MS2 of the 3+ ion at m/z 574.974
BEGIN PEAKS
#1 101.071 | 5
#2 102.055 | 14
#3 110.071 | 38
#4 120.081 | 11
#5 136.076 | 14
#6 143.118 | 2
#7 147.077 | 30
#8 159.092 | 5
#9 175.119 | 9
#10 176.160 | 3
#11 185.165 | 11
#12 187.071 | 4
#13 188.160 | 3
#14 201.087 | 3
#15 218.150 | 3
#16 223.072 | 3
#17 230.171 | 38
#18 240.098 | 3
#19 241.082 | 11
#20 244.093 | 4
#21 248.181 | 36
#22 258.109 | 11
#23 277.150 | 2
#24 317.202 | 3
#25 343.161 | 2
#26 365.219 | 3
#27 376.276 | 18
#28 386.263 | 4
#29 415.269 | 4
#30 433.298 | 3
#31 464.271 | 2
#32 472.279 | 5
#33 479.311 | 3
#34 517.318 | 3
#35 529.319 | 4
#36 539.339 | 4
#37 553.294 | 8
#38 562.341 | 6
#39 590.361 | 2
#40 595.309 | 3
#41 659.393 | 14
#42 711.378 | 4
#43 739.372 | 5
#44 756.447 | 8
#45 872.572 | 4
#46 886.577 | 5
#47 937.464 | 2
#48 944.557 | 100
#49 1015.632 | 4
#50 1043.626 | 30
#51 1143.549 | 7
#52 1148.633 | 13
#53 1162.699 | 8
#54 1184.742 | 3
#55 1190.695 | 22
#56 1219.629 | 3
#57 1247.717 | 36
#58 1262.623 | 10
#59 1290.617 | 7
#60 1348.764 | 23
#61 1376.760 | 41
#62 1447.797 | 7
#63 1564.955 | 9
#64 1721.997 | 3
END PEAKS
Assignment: (tmt)-K(tmt)QNDVFGEAEQ
Certainty: confident
Modifications: a TMT 6/10/11-plex tag on the N-terminus and a TMT 6/10/11-plex tag on K1
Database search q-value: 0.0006
Source protein: Rab GDP dissociation inhibitor alpha (GDI1, P31150)
Species: Homo sapiens
Neutral mass: 1721.900 Da
Ions assigned:
m/z 101.07: immonium Q
m/z 102.06: immonium E
m/z 120.08: immonium F
m/z 147.08: y1
m/z 187.07: internal GE
m/z 201.09: internal EA
m/z 230.17: tag ion
m/z 258.11: y2-H2O
m/z 415.27: b3++
m/z 464.27: b4-NH3++
m/z 944.56: b4
m/z 1015.63: a5
m/z 1043.63: b5
m/z 1162.70: a6
m/z 1190.70: b6
m/z 1247.72: b7
m/z 1348.76: a8
m/z 1376.76: b8
m/z 1447.80: b9

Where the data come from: Sample organism: Homo sapiens. The sample: material: esophageal biopsy; multiplexed: Barrett's esophagus, paired adjacent normal and non-Barrett's control biopsies. Enzymatic digestion was performed using trypsin. Instrument | Q Exactive HF-X. Processing: isotope clusters collapsed and converted to charge 1; other peaks left as measured.